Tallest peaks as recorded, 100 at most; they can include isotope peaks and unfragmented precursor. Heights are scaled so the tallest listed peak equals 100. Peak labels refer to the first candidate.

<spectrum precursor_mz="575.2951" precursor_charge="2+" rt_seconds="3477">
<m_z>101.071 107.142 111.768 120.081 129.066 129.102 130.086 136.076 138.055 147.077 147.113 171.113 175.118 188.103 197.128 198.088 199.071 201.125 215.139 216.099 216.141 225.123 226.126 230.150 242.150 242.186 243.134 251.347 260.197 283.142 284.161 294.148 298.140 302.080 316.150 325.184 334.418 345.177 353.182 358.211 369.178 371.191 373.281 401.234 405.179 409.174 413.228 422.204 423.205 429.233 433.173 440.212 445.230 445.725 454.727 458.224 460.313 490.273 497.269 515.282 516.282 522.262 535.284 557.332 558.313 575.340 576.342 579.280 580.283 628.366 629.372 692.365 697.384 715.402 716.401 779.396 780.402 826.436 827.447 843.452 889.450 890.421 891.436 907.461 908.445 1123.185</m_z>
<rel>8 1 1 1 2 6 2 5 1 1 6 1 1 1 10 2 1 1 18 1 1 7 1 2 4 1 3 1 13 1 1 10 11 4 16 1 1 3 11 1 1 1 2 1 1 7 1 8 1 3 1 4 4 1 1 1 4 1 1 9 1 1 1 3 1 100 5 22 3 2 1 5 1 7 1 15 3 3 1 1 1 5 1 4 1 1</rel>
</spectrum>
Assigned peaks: 147.113 (y1 +K); 294.148 (y2 +M(+15.99)); 409.174 (y3 +D); 522.262 (y4 +L); 579.280 (y5 +G); 692.365 (y6 +L); 779.396 (y7 +S); 907.461 (y8 +Q); 243.134 (b2 +EL); 371.191 (b3 +Q); 458.224 (b4 +S); 129.102 (y1-H2O); 130.086 (y1-NH3); 230.150 (y2-CH4SO); 345.177 (y3-CH4SO); 515.282 (y5-CH4SO); 628.366 (y6-CH4SO); 715.402 (y7-CH4SO); 843.452 (y8-CH4SO); 889.450 (y8-H2O); 890.421 (y8-NH3); 445.230 (y8-H2O++); 225.123 (b2-H2O); 353.182 (b3-H2O); 440.212 (b4-H2O); 215.139 (a2); 171.113 (int LG); 188.103 (int QS-CO); 198.088 (int QS-H2O); 201.125 (int SL); 216.099 (int QS); 242.150 (int LQ); 433.173 (int GLDM(+15.99)); 101.071 (immonium Q); 216.141 (a2 iso1); 226.126 (b2-H2O iso1); 516.282 (y5-CH4SO iso1); 580.283 (y5 iso1); 629.372 (y6-CH4SO iso1); 716.401 (y7-CH4SO iso1); 780.402 (y7 iso1)
Peptide: ELQSLGLDM(+15.99)K (confidence 0.99)
Calculated monoisotopic mass: 1148.5747 Da; Mass error: +0.8 ppm; Share of listed intensity explained: 47%; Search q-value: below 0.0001

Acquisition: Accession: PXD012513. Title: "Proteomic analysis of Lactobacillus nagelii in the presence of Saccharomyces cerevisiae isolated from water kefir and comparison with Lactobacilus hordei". Proteolysis: trypsin. Instrument: Q Exactive HF; fragmentation: HCD.